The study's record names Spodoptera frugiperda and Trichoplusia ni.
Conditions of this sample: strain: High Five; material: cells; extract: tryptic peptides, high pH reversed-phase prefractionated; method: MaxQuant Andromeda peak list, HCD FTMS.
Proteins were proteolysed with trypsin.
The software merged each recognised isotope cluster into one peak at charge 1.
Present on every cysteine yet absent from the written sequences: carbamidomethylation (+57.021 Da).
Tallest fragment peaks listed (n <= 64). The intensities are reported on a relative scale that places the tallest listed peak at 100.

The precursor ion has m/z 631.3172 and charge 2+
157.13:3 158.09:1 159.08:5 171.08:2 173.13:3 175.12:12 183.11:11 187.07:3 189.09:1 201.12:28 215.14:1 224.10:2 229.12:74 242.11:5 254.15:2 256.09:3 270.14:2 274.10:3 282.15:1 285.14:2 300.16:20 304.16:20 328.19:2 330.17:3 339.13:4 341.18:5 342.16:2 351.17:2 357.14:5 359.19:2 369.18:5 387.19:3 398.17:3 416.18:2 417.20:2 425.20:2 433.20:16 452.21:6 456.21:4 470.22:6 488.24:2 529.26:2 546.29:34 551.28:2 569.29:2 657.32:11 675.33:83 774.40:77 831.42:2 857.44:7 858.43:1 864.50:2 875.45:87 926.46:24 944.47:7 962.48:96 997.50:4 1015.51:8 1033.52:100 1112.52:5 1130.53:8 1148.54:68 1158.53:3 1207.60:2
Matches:
- LDASTVEIEER | 99%
Molecular formula: C52H88N14O22; Monoisotopic mass: 1260.6198 Da; Share of listed intensity explained: 88%; Cleavages seen: 10 of 10; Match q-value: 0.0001
Fragment annotation:
| m/z | ion |
|---|---|
| 158.09 | y1-NH3 |
| 159.08 | int(AS) |
| 171.08 | int(ST-H2O) |
| 175.12 | y1 |
| 187.07 | int(DA) |
| 189.09 | int(ST) |
| 201.12 | a2 |
| 229.12 | b2 |
| 256.09 | int(DAS-H2O) |
| 274.10 | int(DAS) |
| 282.15 | b3-H2O |
| 300.16 | b3 |
| 304.16 | y2 |
| 330.17 | int(TVE) |
| 359.19 | a4 |
| 369.18 | b4-H2O |
| 387.19 | b4 |
| 416.18 | y3-NH3 |
| 417.20 | int(STVE) |
| 433.20 | y3 |
| 470.22 | b5-H2O |
| 488.24 | b5 |
| 529.26 | y4-NH3 |
| 546.29 | y4 |
| 569.29 | b6-H2O |
| 657.32 | y5-H2O |
| 675.33 | y5 |
| 774.40 | y6 |
| 857.44 | y7-H2O |
| 858.43 | y7-NH3 |
| 875.45 | y7 |
| 944.47 | y8-H2O |
| 962.48 | y8 |
| 1015.51 | y9-H2O |
| 1033.52 | y9 |
| 1130.53 | y10-H2O |
| 1148.54 | y10 |